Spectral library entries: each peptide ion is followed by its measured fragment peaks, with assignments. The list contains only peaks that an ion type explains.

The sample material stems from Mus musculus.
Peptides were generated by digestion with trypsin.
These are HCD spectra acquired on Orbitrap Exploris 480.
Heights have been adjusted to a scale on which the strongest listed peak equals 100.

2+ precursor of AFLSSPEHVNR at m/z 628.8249
110.071: 30% <imm. H>
120.081: 62% <imm. F>
173.128: 7% <int(LS-CO)>
175.120: 18% <y1>
183.113: 6% <int(LS-H2O)>
191.118: 49% <a2>
201.124: 12% <int(LS)>
219.113: 71% <b2>
261.161: 6% <int(FL)>
289.163: 8% <y2>
332.198: 20% <b3>
376.198: 20% <y6 2+>
388.234: 10% <y3>
419.713: 14% <y7 2+>
463.229: 20% <y8 2+>
519.773: 29% <y9 2+>
525.287: 15% <y4>
593.306: 14% <y10 2+>
751.385: 96% <y6>
838.415: 48% <y7>
907.447: 5% <y8-H2O>
908.427: 7% <y8-NH3>
925.449: 100% <y8>
1038.532: 43% <y9>
ID confidence: 0.99

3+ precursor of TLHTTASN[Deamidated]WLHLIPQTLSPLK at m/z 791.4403
110.071: 65% <imm. H>
129.102: 12% <y1-H2O>
147.113: 12% <y1>
159.092: 11% <imm. W>
187.145: 18% <a2>
226.119: 7% <int(PQ)>
239.115: 9% <int(HT)>
251.151: 6% <int(LH)>
352.198: 33% <b3>
357.250: 21% <y3>
442.267: 11% <y8 2+>
444.281: 13% <y4>
453.246: 11% <b4>
623.313: 7% <b11-H2O 2+>
623.884: 10% <y11 2+>
632.315: 33% <b11 2+>
658.401: 6% <y6>
679.845: 9% <b12-H2O 2+>
688.852: 18% <b12 2+>
689.354: 25% <b12 2+ 13C>
720.060: 40% <y19 3+>
736.393: 8% <b13-H2O 2+>
745.403: 15% <b13 2+>
785.435: 13% <precursor-H2O 3+>
785.773: 30% <precursor-NH3 3+>
827.383: 10% <b8>
883.529: 100% <y8>
910.015: 8% <y16 2+>
910.510: 9% <y16 2+ 13C>
960.541: 24% <y17 2+>
996.624: 25% <y9>
1011.059: 34% <y18 2+>
1013.463: 10% <b9>
1079.574: 8% <y19 2+>
1109.696: 24% <y10>
1126.552: 12% <b10>
1246.762: 9% <y11>
ID confidence: 0.95

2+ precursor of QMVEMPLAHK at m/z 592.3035
110.071: 41% <imm. H>
129.102: 100% <y1-H2O>
130.086: 9% <y1-NH3>
147.113: 26% <y1>
201.123: 11% <int(VE-CO)>
229.118: 37% <int(VE)>
232.112: 28% <a2>
242.095: 18% <b2-H2O>
260.107: 28% <b2>
266.160: 11% <y2-H2O>
284.170: 31% <y2>
341.164: 9% <b3-H2O>
342.148: 26% <b3-NH3>
355.208: 15% <y3>
359.175: 11% <b3>
470.203: 13% <b4-H2O>
471.187: 25% <b4-NH3>
565.346: 81% <y5>
583.296: 70% <precursor-H2O 2+>
601.250: 9% <b5-H2O>
696.387: 40% <y6>
807.420: 18% <y7-H2O>
825.430: 58% <y7>
882.420: 19% <b8-H2O>
924.497: 58% <y8>
ID confidence: 0.99

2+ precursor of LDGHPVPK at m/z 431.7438
110.072: 35% <imm. H>
129.102: 50% <y1-H2O>
130.087: 14% <y1-NH3>
147.113: 31% <y1>
167.094: 6% <int(GH-CO)>
169.135: 4% <int(PV-CO)>
195.088: 14% <int(GH)>
197.128: 8% <int(PV)>
201.124: 17% <a2>
226.155: 15% <y2-H2O>
229.119: 11% <b2>
244.166: 100% <y2>
289.177: 6% <y5 2+>
310.113: 5% <int(DGH)>
317.690: 21% <y6 2+>
334.188: 6% <int(HPV)>
375.203: 30% <y7 2+>
391.213: 11% <int(GHPV)>
395.203: 23% <a4>
422.736: 6% <precursor-H2O 2+>
423.194: 27% <b4>
440.286: 38% <y4>
520.254: 13% <b5>
601.313: 5% <b6-H2O>
619.324: 33% <b6>
634.367: 24% <y6>
716.374: 5% <b7>
731.393: 5% <y7-H2O>
749.392: 54% <y7>
ID confidence: 0.99

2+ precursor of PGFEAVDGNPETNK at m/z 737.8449
120.081: 26% <imm. F>
127.087: 11% <a2>
129.102: 55% <y1-H2O>
147.113: 14% <y1>
155.082: 83% <b2>
177.103: 11% <int(GF-CO)>
201.088: 9% <int(EA)>
205.099: 11% <int(GF)>
261.156: 26% <y2>
274.155: 11% <a3>
277.121: 16% <int(FE)>
302.150: 49% <b3>
334.139: 10% <int(GFE)>
348.157: 11% <int(FEA)>
362.204: 31% <y3>
403.199: 21% <a4>
405.179: 10% <int(GFEA)>
413.181: 8% <b4-H2O>
431.193: 71% <b4>
474.237: 19% <a5>
502.230: 61% <b5>
571.277: 15% <y5-NH3>
573.303: 11% <a6>
588.299: 92% <y5>
601.298: 32% <b6>
702.349: 12% <y6>
716.322: 31% <b7>
728.837: 20% <precursor-H2O 2+>
759.364: 64% <y7>
874.391: 100% <y8>
887.395: 30% <b9>
973.458: 81% <y9>
1044.497: 92% <y10>
1173.539: 47% <y11>
1320.603: 24% <y12>
1328.572: 10% <b13>
1377.635: 38% <y13>
ID confidence: 0.99

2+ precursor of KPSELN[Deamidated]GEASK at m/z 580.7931
129.102: 100% <y1-H2O>
130.086: 31% <y1-NH3>
147.113: 86% <y1>
226.156: 11% <b2>
491.245: 14% <y5>
516.748: 11% <y10 2+>
571.784: 27% <precursor-H2O 2+>
572.285: 33% <precursor-NH3 2+>
589.248: 13% <y6-NH3>
606.275: 10% <y6>
856.406: 9% <b8>
927.445: 10% <b9>
935.432: 22% <y9>
1014.481: 11% <b10>
1032.485: 35% <y10>
ID confidence: 0.95